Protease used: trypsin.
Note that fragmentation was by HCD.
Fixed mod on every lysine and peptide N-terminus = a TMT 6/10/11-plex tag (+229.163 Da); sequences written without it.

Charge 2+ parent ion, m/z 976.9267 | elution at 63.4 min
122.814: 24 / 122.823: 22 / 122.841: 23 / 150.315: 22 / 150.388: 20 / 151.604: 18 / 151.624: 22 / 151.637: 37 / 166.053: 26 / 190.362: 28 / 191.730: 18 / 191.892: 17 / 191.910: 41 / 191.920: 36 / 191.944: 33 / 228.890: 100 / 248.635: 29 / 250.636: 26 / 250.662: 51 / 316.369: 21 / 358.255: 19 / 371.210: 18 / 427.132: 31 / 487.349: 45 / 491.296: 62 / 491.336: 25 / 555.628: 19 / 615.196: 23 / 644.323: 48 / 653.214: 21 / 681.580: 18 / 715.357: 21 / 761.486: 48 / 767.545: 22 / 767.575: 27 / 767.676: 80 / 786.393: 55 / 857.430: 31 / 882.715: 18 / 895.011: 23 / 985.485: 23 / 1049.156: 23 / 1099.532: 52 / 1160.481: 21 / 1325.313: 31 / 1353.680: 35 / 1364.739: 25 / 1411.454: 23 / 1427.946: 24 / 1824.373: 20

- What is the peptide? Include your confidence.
  DNNAAAAGANPAAGMGGM(ox)M(ox)
ID confidence: 0.95

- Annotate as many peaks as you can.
  166.053 → y1
427.132 → y4
615.196 → y6
644.323 → b4
715.357 → b5
786.393 → b6
857.430 → b7
985.485 → b9
1099.532 → b10

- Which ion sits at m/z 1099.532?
  At m/z 1099.532: b10, corresponding to the first 10 residues (DNNAAAAGAN), charge 1+.

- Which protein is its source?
  Chaperonin GroEL (groL, A0AAP8J127), residues 526 to 544.

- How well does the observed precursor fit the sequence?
  Theoretical m/z = 976.9267, thus error = 0.0 ppm.